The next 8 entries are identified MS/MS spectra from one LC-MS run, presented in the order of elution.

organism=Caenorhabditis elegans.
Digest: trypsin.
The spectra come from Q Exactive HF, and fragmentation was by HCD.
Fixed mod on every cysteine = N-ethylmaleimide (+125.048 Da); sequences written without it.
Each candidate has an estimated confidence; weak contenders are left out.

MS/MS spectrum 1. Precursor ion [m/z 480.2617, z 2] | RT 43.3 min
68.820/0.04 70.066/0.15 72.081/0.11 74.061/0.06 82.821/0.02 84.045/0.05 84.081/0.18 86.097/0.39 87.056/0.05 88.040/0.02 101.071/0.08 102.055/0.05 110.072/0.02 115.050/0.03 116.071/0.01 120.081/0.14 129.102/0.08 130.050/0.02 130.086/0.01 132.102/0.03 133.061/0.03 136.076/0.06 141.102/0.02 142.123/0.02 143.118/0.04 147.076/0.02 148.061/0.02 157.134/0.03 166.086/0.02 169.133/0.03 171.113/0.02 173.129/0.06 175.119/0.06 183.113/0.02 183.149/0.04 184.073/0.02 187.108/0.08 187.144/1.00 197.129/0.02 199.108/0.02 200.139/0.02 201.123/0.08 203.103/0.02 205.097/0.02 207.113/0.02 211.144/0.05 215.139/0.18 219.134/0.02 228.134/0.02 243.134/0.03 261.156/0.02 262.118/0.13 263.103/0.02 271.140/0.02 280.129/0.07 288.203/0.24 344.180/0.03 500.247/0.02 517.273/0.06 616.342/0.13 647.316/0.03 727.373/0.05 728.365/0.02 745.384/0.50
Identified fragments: imm. V at 72.081, a1 at 74.061, imm. E-H2O at 84.045, imm. L/I at 86.097, imm. N at 87.056, imm. D at 88.040, imm. E at 102.055, y1 at 175.119, a2 at 187.144, b2-H2O at 197.129, b2 at 215.139, int IE at 243.134, y2 at 288.203, b3 at 344.180, y4-NH3 at 500.247, y4 at 517.273, y5 at 616.342, y6-H2O at 727.373, y6 at 745.384
Potential peptides: {"TIEVNDLR": 0.98}
Mass error: +0.5 ppm
Organism: Caenorhabditis elegans

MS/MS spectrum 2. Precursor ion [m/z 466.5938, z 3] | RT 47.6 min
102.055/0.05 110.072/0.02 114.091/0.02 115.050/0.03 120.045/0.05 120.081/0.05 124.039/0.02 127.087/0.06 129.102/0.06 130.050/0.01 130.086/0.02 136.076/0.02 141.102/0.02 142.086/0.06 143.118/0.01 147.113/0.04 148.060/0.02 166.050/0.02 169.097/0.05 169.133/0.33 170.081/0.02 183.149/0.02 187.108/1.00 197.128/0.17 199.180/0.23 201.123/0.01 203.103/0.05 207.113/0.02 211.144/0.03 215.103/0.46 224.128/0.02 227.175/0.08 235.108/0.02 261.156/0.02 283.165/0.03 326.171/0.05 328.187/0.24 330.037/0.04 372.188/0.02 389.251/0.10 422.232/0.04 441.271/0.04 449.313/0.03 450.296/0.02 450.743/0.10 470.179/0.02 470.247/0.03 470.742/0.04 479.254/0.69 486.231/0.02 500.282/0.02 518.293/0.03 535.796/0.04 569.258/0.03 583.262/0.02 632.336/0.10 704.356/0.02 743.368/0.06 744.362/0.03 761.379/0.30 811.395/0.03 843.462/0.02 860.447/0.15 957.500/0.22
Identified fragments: imm. E at 102.055, y1-H2O at 129.102, y1-NH3 at 130.086, y1 at 147.113, int PV-CO at 169.133, int IP-CO at 183.149, a2 at 187.108, int PV at 197.128, int LI-CO at 199.180, int IP at 211.144, b2 at 215.103, int LI at 227.175, int PVE at 326.171, b3 at 328.187, y5-H2O(2+) at 372.188, y2 at 389.251, b4 at 441.271, y7-H2O(2+) at 470.247, y7-NH3(2+) at 470.742, y7(2+) at 479.254, int NEK[+114.0429] at 486.231, y3-H2O at 500.282, y3 at 518.293, y8(2+) at 535.796, int PVENE at 569.258, y4 at 632.336, y5-H2O at 743.368, y5 at 761.379, int PVENEK[+114.0429] at 811.395, y6 at 860.447, y7 at 957.500
Potential peptides: {"DVLIPVENEK[+114.0429]K": 0.99}
Mass error: +2.4 ppm
Organism: Caenorhabditis elegans

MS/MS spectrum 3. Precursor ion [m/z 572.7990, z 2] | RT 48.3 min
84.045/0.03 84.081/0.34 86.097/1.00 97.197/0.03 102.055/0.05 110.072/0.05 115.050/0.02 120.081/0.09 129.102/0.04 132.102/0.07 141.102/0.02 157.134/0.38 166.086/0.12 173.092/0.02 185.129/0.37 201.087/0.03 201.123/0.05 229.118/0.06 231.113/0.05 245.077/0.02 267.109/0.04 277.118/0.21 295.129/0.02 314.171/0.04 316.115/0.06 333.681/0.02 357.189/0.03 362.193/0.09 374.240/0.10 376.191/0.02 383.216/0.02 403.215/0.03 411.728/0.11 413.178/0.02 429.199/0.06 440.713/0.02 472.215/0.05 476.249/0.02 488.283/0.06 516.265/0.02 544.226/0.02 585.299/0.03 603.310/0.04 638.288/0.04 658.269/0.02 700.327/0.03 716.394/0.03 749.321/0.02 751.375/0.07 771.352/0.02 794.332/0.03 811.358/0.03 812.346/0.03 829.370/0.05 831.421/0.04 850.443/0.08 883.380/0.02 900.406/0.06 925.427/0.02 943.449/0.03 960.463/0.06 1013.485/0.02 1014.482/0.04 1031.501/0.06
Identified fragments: imm. E-H2O at 84.045, imm. L/I at 86.097, imm. E at 102.055, y1 at 132.102, a2 at 157.134, int AE-CO at 173.092, b2 at 185.129, int AE at 201.087, int DL-CO at 201.123, int DL at 229.118, int ED at 245.077, b3 at 314.171, int AED at 316.115, int NK[+114.0429] at 357.189, y2 at 374.240, b4 at 429.199, int DNK[+114.0429] at 472.215, y3 at 488.283, y4-H2O at 585.299, y4 at 603.310, y5 at 716.394, b7 at 771.352, y6 at 831.421, y7 at 960.463, b8 at 1013.485, y8-NH3 at 1014.482, y8 at 1031.501
Potential peptides: {"IAEDLDNK[+114.0429]L": 0.99}
Mass error: +5.5 ppm
Organism: Caenorhabditis elegans

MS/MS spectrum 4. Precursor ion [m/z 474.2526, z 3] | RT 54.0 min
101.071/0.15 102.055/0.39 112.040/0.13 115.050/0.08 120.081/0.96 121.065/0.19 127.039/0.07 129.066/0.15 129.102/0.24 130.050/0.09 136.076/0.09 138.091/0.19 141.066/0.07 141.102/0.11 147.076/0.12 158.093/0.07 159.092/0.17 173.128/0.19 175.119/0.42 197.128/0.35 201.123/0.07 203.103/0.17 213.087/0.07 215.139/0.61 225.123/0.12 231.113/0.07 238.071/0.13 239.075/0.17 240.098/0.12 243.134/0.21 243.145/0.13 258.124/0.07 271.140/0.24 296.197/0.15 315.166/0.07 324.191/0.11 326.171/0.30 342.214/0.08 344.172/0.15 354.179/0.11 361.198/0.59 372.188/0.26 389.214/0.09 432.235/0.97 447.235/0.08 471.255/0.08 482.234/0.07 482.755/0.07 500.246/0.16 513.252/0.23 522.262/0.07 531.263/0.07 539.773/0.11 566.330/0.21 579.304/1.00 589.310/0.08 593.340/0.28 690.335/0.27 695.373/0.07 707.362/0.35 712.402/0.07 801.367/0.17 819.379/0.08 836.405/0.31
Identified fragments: imm. Q at 101.071, a1 at 102.055, imm. F at 120.081, y1-NH3 at 158.093, imm. W at 159.092, y1 at 175.119, a2 at 215.139, b2-H2O at 225.123, b2 at 243.134, int AW at 258.124, b3-H2O at 324.191, int VK[+114.0429] at 342.214, y2-NH3 at 344.172, int K[+114.0429]E-H2O at 354.179, y2 at 361.198, int K[+114.0429]E at 372.188, y3 at 432.235, int VK[+114.0429]E at 471.255, int K[+114.0429]EQ-H2O at 482.234, int K[+114.0429]EQ at 500.246, y7-NH3(2+) at 531.263, y7(2+) at 539.773, b4-H2O at 566.330, y4 at 579.304, y8(2+) at 589.310, y5-NH3 at 690.335, b5-H2O at 695.373, y5 at 707.362, y6-NH3 at 819.379, y6 at 836.405
Potential peptides: {"ELVK[+114.0429]EQFAWR at M+1": 0.99}
Organism: Caenorhabditis elegans

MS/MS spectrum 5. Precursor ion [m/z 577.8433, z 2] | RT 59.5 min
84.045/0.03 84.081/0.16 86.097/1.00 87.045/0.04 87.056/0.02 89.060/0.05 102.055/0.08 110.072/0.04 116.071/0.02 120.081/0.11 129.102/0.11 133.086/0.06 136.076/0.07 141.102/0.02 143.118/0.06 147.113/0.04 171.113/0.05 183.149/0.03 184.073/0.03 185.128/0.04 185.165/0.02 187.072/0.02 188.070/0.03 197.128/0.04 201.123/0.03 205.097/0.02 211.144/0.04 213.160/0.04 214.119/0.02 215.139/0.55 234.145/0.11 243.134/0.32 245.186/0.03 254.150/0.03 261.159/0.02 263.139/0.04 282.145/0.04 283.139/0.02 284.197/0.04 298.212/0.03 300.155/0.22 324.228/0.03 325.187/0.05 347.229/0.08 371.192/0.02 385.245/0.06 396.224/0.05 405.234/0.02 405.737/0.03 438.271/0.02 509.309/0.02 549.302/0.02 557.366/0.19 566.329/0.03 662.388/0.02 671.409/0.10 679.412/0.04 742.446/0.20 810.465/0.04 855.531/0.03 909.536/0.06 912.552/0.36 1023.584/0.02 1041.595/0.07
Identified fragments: imm. E-H2O at 84.045, imm. K-NH3 at 84.081, imm. L/I at 86.097, imm. N at 87.056, imm. E at 102.055, y1-H2O at 129.102, int GL-CO at 143.118, y1 at 147.113, int GL at 171.113, int PI-CO at 183.149, int LA at 185.128, int EG at 187.072, int IS at 201.123, int PI at 211.144, a2 at 215.139, y2 at 234.145, b2 at 243.134, b3-H2O at 282.145, int ANP at 283.139, b3 at 300.155, int PII at 324.228, int NPI at 325.187, y3 at 347.229, int EGLA at 371.192, int LANP at 396.224, int NPII at 438.271, y5 at 557.366, y6 at 671.409, y7 at 742.446, y8 at 855.531, y9 at 912.552, y10-H2O at 1023.584, y10 at 1041.595
Potential peptides: {"LEGLANPIISK": 0.99}
Mass error: +1.2 ppm
Organism: Caenorhabditis elegans

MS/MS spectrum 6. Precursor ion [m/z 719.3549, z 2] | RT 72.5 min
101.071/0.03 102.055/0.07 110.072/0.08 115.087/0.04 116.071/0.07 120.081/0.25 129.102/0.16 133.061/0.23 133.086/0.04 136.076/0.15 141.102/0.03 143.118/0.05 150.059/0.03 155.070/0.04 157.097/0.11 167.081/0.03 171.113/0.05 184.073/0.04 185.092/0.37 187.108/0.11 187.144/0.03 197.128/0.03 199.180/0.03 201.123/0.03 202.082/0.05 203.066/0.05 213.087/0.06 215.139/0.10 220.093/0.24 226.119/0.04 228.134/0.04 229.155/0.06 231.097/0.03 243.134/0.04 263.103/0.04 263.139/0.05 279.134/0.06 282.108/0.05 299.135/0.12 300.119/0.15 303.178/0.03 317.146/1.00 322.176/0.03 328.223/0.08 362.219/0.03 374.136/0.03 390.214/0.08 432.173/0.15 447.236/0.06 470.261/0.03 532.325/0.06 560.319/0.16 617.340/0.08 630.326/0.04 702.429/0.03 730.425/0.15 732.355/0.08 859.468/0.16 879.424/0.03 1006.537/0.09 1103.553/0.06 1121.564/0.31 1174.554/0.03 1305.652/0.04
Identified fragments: imm. E at 102.055, imm. F at 120.081, y1 at 133.061, int GL-CO at 143.118, int PS-CO at 157.097, int PS-H2O at 167.081, int GL at 171.113, int PS at 185.092, y2-H2O at 202.082, y2-NH3 at 203.066, int DP at 213.087, int LE-CO at 215.139, y2 at 220.093, int GLG at 228.134, int LE at 243.134, int FD at 263.103, y3-H2O at 299.135, y3-NH3 at 300.119, y3 at 317.146, a2 at 362.219, b2 at 390.214, y4 at 432.173, b3 at 447.236, a4 at 532.325, b4 at 560.319, b5 at 617.340, a6 at 702.429, b6 at 730.425, b7 at 859.468, b8 at 1006.537, b9-H2O at 1103.553, b9 at 1121.564, b11 at 1305.652
Potential peptides: {"K[+114.0429]FGLGLEFDPSN": 0.99}
Mass error: +1.1 ppm
Organism: Caenorhabditis elegans

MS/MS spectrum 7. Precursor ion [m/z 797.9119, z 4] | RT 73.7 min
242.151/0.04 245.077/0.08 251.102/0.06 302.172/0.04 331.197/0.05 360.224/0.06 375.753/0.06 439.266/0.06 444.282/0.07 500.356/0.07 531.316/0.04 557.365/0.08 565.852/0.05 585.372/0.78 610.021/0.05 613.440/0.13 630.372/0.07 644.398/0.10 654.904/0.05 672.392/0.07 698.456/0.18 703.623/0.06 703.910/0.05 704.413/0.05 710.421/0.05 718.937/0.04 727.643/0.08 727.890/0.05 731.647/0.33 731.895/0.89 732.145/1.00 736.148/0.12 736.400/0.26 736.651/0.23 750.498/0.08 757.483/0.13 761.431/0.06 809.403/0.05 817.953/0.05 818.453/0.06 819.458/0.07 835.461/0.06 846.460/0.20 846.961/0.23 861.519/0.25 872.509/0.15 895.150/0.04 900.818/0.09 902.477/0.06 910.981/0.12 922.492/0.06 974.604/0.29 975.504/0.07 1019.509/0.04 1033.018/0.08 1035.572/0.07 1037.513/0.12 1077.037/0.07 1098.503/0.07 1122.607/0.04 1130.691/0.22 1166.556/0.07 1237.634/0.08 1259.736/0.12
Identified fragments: b3 at 302.172, int TTK at 331.197, y3 at 360.224, int PKNV at 439.266, int TTKL at 444.282, b5 at 531.316, y10(2+) at 565.852, y5 at 585.372, y11(2+) at 630.372, b6 at 644.398, y6 at 698.456, y12(2+) at 703.910, y12(2+) iso1 at 704.413, b7 at 757.483, y14(2+) at 817.953, y14(2+) iso1 at 818.453, y15(2+) at 846.460, y15(2+) iso1 at 846.961, y7 at 861.519, b8 at 872.509, y16(2+) at 910.981, y8 at 974.604, y17(2+) at 975.504, y18(2+) at 1033.018, b9 at 1035.572, b20-NH3(2+) at 1098.503, b10 at 1122.607, y10 at 1130.691, b11 at 1237.634, y11 at 1259.736
Potential peptides: {"TVTTKLIDYSDEEGNNFEGVLYIPKNVK at M+2": 0.99}
Organism: Caenorhabditis elegans

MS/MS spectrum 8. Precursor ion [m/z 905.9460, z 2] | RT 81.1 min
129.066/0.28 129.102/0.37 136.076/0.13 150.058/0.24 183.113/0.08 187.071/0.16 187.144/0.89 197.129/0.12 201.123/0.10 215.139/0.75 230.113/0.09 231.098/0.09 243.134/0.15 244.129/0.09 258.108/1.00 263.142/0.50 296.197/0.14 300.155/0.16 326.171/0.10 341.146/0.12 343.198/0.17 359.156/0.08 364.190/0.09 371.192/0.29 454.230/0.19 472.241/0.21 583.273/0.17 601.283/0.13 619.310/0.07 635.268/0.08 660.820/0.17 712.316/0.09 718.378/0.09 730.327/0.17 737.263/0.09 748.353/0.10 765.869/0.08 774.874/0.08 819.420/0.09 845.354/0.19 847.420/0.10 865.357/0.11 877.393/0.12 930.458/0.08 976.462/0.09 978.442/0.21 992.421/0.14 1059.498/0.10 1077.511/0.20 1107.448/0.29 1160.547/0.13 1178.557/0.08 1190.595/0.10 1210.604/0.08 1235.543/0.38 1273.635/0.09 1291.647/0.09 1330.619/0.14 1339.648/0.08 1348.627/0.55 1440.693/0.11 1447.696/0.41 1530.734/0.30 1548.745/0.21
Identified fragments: b2 at 129.066, y1 at 150.058, int VT-H2O at 183.113, int GE at 187.071, int LT-CO at 187.144, int LT-H2O at 197.129, int VT at 201.123, int LT at 215.139, a3 at 230.113, int TE at 231.098, int EL at 243.134, int DK at 244.129, b3 at 258.108, y2 at 263.142, int GEL at 300.155, a4 at 343.198, y3 at 364.190, b4 at 371.192, b5-H2O at 454.230, b5 at 472.241, b6-H2O at 583.273, b6 at 601.283, b7-H2O at 712.316, b7 at 730.327, b14-H2O(2+) at 765.869, b14(2+) at 774.874, b8 at 845.354, b9 at 992.421, b10 at 1107.448, y10 at 1210.604, b11 at 1235.543, b12-H2O at 1330.619, y11 at 1339.648, b12 at 1348.627, y12 at 1440.693, b13 at 1447.696, b14-H2O at 1530.734, b14 at 1548.745
Potential peptides: {"AGELTEEDFDKIVTIM": 0.99}
Mass error: +3.8 ppm
Organism: Caenorhabditis elegans